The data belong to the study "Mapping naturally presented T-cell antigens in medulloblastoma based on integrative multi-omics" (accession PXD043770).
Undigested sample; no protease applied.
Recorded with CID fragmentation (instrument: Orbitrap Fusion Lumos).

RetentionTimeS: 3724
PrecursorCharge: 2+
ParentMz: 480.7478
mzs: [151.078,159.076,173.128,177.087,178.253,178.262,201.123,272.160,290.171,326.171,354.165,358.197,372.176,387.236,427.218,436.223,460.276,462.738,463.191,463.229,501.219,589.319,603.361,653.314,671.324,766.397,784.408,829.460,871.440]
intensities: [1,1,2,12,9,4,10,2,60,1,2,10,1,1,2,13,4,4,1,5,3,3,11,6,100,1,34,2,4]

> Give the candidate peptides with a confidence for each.
EEIEGLISA
Match probability: 99%

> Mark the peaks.
177.087: y2
290.171: y3
460.276: y5
589.319: y6
372.176: b3
501.219: b4
671.324: b6
784.408: b7
871.440: b8
159.076: y2-H2O
272.160: y3-H2O
354.165: b3-H2O
653.314: b6-H2O
766.397: b7-H2O
173.128: internal IS-CO
201.123: internal IS